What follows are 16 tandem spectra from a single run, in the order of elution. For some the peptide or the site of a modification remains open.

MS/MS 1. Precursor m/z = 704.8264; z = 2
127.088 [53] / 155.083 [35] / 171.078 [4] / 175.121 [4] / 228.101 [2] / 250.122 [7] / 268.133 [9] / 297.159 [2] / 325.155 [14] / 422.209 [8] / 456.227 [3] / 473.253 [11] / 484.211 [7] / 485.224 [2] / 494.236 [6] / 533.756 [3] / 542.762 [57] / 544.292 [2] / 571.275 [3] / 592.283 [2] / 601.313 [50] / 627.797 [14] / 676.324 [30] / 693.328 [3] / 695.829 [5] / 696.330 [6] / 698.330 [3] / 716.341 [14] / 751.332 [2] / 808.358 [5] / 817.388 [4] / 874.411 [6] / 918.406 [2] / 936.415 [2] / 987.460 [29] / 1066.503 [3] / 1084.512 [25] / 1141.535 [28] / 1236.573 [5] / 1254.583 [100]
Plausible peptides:
1. GPP(ox)GPTGANGP(ox)P(ox)GER, toss-up
Assignments: 1254.583 y13+; 542.762 y11++; 127.088 a2+; 155.083 b2+; 676.324 y14++; 987.460 y10+; 1141.535 y12+; 1084.512 y11+; 627.797 y13++; 325.155 b4+; 268.133 b3+; 422.209 b5+; 250.122 b3-H2O+; 494.236 y10++; 696.330 precursor-H2O++ isotope; 695.829 precursor-H2O++; 1236.573 y13-H2O+; 175.121 y1+; 171.078 P(ox)G internal; 533.756 y11-H2O++; 456.227 y4-H2O+; 1066.503 y11-H2O+; 571.275 y12++; 297.159 a4+; 485.224 y10-H2O++; 918.406 b11-NH3+

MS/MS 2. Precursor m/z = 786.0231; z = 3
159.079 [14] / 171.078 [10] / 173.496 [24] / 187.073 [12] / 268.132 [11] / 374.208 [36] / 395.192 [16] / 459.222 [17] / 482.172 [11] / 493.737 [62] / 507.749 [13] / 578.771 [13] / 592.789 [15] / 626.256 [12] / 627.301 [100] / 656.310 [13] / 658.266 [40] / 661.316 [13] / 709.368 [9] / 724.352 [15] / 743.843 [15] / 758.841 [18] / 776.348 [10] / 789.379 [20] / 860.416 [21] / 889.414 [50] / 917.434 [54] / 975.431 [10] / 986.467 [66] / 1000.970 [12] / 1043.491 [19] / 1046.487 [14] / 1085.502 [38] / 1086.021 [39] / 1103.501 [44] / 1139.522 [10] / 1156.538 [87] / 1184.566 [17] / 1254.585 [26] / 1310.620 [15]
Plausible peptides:
1. GEP(ox)GPQGHAGAAGPP(ox)GPP(ox)GSNGSP(ox)GGK, long shot
Assignments: 627.301 y14++; 1156.538 y13+; 986.467 y11+; 493.737 y11++; 889.414 y10+; 1103.501 b13+; 1085.502 y25++; 374.208 y4+; 1043.491 y12+; 1310.620 y15+; 1046.487 b12+; 159.079 a2+; 578.771 y13++; 187.073 b2+; 268.132 P(ox)GP internal; 975.431 b11+; 171.078 P(ox)G internal; 776.348 b8+; 1139.522 y13-NH3+

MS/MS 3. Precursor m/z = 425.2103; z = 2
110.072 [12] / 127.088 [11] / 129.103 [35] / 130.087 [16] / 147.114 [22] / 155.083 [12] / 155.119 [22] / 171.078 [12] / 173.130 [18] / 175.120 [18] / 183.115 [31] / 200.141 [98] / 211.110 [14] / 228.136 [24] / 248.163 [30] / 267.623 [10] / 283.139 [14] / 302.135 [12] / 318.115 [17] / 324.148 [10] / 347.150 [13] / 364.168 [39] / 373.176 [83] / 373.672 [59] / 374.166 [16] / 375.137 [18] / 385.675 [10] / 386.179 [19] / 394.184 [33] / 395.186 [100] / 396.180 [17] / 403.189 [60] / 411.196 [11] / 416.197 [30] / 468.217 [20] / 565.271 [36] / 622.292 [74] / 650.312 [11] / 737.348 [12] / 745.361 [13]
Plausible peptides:
1. NLGPGM(diox)TK, very likely
Error: -0.2 ppm | Share of listed intensity explained: 38% | Bonds covered: 6 of 7
Assignments: 200.141 a2+; 622.292 y6+; 565.271 y5+; 129.103 y1-H2O+; 248.163 y2+; 228.136 b2+; 147.114 y1+; 468.217 y4+; 375.137 GPGM(diox) internal; 318.115 PGM(diox) internal; 130.087 y1-NH3+; 211.110 b2-NH3+; 283.139 y5++; 411.196 y3+

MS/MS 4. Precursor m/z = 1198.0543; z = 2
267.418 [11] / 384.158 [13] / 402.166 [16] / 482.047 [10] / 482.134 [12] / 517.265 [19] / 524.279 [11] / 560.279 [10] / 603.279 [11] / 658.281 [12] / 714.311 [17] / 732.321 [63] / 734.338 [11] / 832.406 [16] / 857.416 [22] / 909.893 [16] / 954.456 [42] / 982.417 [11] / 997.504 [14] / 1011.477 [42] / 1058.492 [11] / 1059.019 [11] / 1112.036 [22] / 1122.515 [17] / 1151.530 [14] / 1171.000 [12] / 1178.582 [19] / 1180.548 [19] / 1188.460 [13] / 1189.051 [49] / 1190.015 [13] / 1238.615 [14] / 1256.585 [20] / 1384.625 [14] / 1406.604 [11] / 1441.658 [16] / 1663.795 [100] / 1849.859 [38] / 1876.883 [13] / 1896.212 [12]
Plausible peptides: unidentified

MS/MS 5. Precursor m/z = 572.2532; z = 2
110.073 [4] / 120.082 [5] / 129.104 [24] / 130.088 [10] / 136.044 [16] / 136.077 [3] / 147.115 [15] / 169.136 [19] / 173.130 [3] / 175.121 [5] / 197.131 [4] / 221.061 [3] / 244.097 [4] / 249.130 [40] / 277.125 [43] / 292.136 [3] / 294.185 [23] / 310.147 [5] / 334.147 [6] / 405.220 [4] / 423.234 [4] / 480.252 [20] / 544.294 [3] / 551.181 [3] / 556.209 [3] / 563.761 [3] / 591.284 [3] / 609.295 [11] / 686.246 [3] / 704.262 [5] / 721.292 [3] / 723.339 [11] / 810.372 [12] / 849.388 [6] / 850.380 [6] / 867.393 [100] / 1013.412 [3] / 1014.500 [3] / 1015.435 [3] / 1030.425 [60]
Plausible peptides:
1. LM(diox)GSNEGEFK, very likely
Error: +0.4 ppm | Share of listed intensity explained: 81% | Bonds covered: 9 of 9
Assignments: 867.393 y8+; 1030.425 y9+; 277.125 b2+; 249.130 a2+; 129.104 y1-H2O+; 294.185 y2+; 480.252 y4+; 147.115 y1+; 810.372 y7+; 723.339 y6+; 609.295 y5+; 130.088 y1-NH3+; 334.147 b3+; 849.388 y8-H2O+; 120.082 immonium F; 704.262 b7-NH3+; 405.220 y3-H2O+; 244.097 NE internal; 221.061 M(diox)G internal; 591.284 y5-H2O+; 721.292 b7+

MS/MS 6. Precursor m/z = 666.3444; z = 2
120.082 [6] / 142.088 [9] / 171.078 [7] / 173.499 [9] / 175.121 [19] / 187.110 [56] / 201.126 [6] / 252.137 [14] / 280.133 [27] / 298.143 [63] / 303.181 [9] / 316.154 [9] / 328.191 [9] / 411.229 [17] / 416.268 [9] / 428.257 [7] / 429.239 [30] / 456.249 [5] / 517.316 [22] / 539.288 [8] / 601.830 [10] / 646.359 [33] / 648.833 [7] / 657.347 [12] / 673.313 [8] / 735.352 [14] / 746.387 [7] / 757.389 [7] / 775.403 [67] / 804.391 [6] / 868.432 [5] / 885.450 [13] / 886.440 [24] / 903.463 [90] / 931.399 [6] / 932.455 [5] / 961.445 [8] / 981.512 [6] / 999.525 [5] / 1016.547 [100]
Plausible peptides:
1. EK(cm)LQEETLQR, likely
Assignments: 1016.547 y8+; 903.463 y7+; 775.403 y6+; 298.143 b2-H2O+; 646.359 y5+; 429.239 b3+; 886.440 y7-NH3+; 517.316 y4+; 175.121 y1+; 411.229 b3-H2O+; 885.450 y7-H2O+; 657.347 precursor-H2O++; 601.830 y9++; 303.181 y2+; 416.268 y3+; 316.154 b2+; 539.288 b4-H2O+; 757.389 y6-H2O+; 428.257 K(cm)LQ internal; 999.525 y8-NH3+

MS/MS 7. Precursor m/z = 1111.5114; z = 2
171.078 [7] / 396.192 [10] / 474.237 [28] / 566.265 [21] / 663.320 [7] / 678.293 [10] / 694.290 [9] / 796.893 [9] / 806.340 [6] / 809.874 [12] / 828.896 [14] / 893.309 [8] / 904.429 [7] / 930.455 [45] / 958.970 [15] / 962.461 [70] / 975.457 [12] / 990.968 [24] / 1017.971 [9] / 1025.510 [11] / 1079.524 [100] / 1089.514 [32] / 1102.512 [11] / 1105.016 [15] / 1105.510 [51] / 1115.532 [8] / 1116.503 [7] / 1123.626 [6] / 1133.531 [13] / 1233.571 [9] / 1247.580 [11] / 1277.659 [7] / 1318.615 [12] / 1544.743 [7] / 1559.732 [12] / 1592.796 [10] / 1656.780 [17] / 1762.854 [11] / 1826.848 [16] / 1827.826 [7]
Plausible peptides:
1. GP(ox)AGPP(ox)GPP(ox)GAAGTP(ox)GLQGM(ox)P(ox)GER, likely
Assignments: 1079.524 precursor-CH4SO++; 962.461 y20++; 930.455 y20-CH4SO++; 1089.514 y10+; 474.237 y4+; 990.968 y21++; 566.265 b7+; 1656.780 y17+; 1826.848 y19+; 958.970 y21-CH4SO++; 828.896 y17++; 1133.531 b14+; 1559.732 y16+; 1318.615 y13+; 975.457 b12+; 1247.580 y12+; 1025.510 y10-CH4SO+; 1102.512 precursor-H2O++; 1762.854 y19-CH4SO+; 678.293 y6+; 396.192 b5+; 1017.971 y22-NH3++; 796.893 y17-CH4SO++; 1115.532 b14-H2O+; 663.320 b8+; 1544.743 b18+; 171.078 b2+; 904.429 b11+

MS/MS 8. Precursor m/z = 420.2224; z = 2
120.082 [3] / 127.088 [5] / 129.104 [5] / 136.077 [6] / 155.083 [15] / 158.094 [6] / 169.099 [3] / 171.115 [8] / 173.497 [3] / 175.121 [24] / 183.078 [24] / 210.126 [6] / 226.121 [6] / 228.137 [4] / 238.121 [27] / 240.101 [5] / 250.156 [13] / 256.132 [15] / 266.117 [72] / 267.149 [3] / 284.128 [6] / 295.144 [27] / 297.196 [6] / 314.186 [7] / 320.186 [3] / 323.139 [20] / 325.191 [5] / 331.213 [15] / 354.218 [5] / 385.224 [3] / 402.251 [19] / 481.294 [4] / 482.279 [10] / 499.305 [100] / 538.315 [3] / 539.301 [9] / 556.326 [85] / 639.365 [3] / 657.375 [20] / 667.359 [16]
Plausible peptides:
1. (fo)-GPTGPAGVR, very likely
Error: +0.6 ppm | Share of listed intensity explained: 79% | Bonds covered: 6 of 8
Assignments: 499.305 y5+; 556.326 y6+; 266.117 b3-H2O+; 175.121 y1+; 183.078 b2+; 323.139 b4-H2O+; 657.375 y7+; 402.251 y4+; 331.213 y3+; 256.132 a3+; 155.083 a2+; 250.156 y5++; 482.279 y5-NH3+; 539.301 y6-NH3+; 314.186 y3-NH3+; 226.121 GPA internal; 284.128 b3+; 158.094 y1-NH3+; 325.191 PAGV internal; 228.137 AGV internal; 639.365 y7-H2O+; 385.224 y4-NH3+; 169.099 PA internal; 320.186 y7-H2O++

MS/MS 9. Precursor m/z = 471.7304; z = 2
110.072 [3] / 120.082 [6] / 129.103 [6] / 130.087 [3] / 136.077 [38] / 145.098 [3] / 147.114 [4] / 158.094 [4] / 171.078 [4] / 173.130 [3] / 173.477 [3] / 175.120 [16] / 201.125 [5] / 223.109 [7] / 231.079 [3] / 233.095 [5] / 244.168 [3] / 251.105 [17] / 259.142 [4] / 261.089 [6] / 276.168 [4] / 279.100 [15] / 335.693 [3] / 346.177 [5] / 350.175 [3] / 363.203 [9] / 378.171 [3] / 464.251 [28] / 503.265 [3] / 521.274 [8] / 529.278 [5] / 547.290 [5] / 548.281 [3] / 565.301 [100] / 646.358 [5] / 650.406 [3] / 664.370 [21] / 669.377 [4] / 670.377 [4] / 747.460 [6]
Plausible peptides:
1. (fo)-SYVTTSTR, likely
2. S(fo)YVTTSTR, long shot
Assignments, assuming the first: 565.301 y5+; 136.077 immonium Y; 464.251 y4+; 664.370 y6+; 251.105 a2+; 175.120 y1+; 279.100 b2+; 363.203 y3+; 261.089 b2-H2O+; 201.125 VT internal; 547.290 y5-H2O+; 346.177 y3-NH3+; 646.358 y6-H2O+; 259.142 y2-NH3+; 158.094 y1-NH3+; 276.168 y2+; 378.171 b3+; 350.175 a3+; 173.130 VT-CO internal

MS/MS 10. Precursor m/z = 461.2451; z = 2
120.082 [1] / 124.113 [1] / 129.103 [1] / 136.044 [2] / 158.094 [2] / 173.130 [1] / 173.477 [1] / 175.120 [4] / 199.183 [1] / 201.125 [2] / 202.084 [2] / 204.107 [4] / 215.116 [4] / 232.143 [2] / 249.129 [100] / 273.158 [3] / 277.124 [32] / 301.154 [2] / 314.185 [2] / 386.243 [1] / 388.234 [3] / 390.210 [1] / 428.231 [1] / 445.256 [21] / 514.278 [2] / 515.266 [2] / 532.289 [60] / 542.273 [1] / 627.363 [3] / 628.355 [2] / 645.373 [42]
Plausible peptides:
1. M(diox)LLSGGVGR, very likely
Error: +0.8 ppm | Share of listed intensity explained: 94% | Bonds covered: 6 of 8
Assignments: 249.129 a2+; 532.289 y6+; 645.373 y7+; 277.124 b2+; 445.256 y5+; 175.120 y1+; 215.116 y2-NH3+; 627.363 y7-H2O+; 388.234 y4+; 301.154 SGGV internal; 136.044 a1+; 232.143 y2+; 202.084 SGG internal; 158.094 y1-NH3+; 515.266 y6-NH3+; 201.125 LS internal; 514.278 y6-H2O+; 314.185 y3-NH3+; 428.231 y5-NH3+; 390.210 b3+; 173.130 LS-CO internal

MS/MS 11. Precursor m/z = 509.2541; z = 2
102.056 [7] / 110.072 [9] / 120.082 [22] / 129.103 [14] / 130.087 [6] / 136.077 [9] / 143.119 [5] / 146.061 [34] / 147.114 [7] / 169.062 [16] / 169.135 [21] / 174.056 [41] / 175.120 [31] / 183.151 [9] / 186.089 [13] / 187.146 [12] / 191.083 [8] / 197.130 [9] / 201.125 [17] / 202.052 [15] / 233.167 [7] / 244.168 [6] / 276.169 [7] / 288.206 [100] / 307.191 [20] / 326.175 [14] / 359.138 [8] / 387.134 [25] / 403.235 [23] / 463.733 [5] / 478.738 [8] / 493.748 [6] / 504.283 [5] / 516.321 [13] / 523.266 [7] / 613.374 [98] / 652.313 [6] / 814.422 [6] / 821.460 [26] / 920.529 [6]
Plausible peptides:
1. EGW(diox)PLDIR, very likely
Error: +0.9 ppm | Share of listed intensity explained: 51% | Bonds covered: 5 of 7
Assignments: 288.206 y2+; 613.374 y5+; 175.120 y1+; 387.134 b3-H2O+; 403.235 y3+; 307.191 y5++; 169.062 b2-H2O+; 326.175 PLD internal; 516.321 y4+; 102.056 a1+; 814.422 y6-NH3+

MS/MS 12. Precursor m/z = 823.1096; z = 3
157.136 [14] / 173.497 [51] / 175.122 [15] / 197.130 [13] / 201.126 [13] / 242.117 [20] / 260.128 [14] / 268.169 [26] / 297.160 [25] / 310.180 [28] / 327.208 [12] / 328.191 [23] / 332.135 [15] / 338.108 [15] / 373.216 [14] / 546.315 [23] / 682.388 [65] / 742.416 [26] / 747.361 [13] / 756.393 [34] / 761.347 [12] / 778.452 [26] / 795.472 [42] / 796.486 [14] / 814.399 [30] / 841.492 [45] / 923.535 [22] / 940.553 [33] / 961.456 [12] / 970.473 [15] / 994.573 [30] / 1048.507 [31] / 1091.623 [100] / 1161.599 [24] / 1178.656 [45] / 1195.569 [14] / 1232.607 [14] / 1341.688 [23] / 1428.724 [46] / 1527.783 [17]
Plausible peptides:
1. ITALQSAGVVVSM(diox)SPAQLGTTIYK, very likely
Error: +1.2 ppm | Share of listed intensity explained: 67% | Bonds covered: 12 of 23
Assignments: 1091.623 y10+; 682.388 y6+; 1428.724 y13+; 841.492 b9+; 1178.656 y11+; 795.472 y7+; 940.553 b10+; 994.573 y9+; 310.180 y2+; 742.416 b8+; 268.169 b3-H2O+; 778.452 y7-NH3+; 297.160 PAQ internal; 1341.688 y12+; 546.315 y10++; 923.535 y8+; 242.117 GTT-H2O internal; 1527.783 y14+; 338.108 SM(diox)S internal; 373.216 LGTT internal; 260.128 GTT internal; 197.130 b2-H2O+; 327.208 AGVV internal

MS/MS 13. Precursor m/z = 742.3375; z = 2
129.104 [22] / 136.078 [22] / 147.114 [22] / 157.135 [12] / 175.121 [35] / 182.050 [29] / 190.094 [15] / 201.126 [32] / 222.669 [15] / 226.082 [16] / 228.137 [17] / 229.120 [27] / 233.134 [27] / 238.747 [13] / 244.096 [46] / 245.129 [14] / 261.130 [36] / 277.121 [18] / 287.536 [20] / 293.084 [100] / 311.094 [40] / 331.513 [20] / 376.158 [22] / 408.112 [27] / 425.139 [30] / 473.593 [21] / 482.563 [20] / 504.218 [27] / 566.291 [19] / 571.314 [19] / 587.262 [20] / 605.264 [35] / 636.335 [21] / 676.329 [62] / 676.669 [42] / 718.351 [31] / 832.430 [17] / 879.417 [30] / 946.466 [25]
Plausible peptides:
1. M(ox)LDQTLLDLNEM(diox), very likely
Error: +1.5 ppm | Share of listed intensity explained: 56% | Bonds covered: 9 of 11
Assignments: 293.084 y2-H2O+; 244.096 DQ internal; 311.094 y2+; 261.130 b2+; 605.264 b5+; 201.126 LD-CO internal; 718.351 b6+; 879.417 y7+; 425.139 y3+; 182.050 y1+; 504.218 b4+; 229.120 LD internal; 233.134 a2+; 408.112 y3-NH3+; 946.466 b8+; 376.158 b3+; 587.262 b5-H2O+; 228.137 LN internal

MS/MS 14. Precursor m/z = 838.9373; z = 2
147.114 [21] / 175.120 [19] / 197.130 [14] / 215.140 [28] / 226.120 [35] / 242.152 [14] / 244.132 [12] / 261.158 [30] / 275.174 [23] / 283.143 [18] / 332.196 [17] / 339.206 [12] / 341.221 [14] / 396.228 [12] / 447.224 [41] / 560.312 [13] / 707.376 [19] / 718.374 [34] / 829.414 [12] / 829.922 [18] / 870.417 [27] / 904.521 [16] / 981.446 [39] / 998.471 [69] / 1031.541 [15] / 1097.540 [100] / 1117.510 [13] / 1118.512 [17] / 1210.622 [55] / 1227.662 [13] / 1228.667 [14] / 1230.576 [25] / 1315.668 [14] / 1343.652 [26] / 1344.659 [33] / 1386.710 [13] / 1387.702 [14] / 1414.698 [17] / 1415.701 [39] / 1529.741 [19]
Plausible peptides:
1. LAGPQLVQM(diox)FIGDGAK, very likely
Error: -0.2 ppm | Share of listed intensity explained: 56% | Bonds covered: 11 of 15
Assignments: 1097.540 y10+; 998.471 y9+; 1210.622 y11+; 447.224 y5+; 981.446 y9-NH3+; 226.120 PQ internal; 718.374 y13++; 870.417 y8+; 275.174 y3+; 147.114 y1+; 707.376 y7+; 283.143 GPQ internal; 242.152 b3+; 341.221 QLV internal; 560.312 y6+; 339.206 b4+; 396.228 GPQL internal

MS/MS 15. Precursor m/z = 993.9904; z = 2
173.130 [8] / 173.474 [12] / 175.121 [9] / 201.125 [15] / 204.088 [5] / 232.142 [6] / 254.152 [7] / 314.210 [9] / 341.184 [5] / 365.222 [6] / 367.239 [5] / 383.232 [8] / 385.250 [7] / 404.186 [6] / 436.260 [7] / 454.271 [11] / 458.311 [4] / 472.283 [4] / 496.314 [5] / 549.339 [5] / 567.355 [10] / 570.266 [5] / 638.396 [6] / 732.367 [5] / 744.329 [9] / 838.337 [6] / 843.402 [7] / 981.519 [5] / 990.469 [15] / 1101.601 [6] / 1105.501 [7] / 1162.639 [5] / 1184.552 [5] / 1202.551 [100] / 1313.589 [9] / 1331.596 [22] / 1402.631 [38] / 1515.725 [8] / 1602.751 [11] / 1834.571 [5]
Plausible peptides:
1. SLLASLAEPDFVM(diox)TDFAK, very likely
Error: +0.3 ppm | Share of listed intensity explained: 73% | Bonds covered: 12 of 17
Assignments: 1202.551 y10+; 1402.631 y12+; 1331.596 y11+; 990.469 y8+; 201.125 b2+; 1602.751 y14+; 454.271 b5-H2O+; 567.355 b6-H2O+; 1313.589 y11-H2O+; 744.329 y6+; 314.210 b3+; 173.130 a2+; 1515.725 y13+; 843.402 y7+; 385.250 b4+; 1105.501 y9+; 638.396 b7-H2O+; 365.222 y3+; 367.239 b4-H2O+; 1184.552 y10-H2O+; 472.283 b5+

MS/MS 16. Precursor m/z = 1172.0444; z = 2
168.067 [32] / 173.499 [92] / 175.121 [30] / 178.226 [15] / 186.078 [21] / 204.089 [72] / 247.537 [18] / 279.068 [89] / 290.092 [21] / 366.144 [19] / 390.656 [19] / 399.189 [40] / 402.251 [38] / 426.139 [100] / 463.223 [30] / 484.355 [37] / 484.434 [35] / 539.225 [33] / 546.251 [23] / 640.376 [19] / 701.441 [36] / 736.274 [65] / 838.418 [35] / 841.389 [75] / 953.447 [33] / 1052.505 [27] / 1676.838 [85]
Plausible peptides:
1. DM(diox)FLQPDLDALVDFSTNNQK, toss-up
Assignments: 426.139 b3+; 279.068 b2+; 1676.838 y15+; 838.418 y7+; 953.447 y8+; 539.225 b4+

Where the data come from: Organism of origin: Sus scrofa. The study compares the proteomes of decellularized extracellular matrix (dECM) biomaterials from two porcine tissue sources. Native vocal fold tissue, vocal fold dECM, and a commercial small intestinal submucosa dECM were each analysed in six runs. Vocal fold dECM made by NaCl lysis, nuclease and isopropanol washes, then cryomilling. Lysates run as a single stacking gel band, reduced with DTT, alkylated with iodoacetic acid, trypsin digested. Nano-LC C18 3 h gradient, Orbitrap Fusion, HCD top speed. Sample conditions: material: small intestinal submucosa; treatment: decellularized (commercial). The proteins had been digested by trypsin. Spectrometer: Orbitrap Fusion.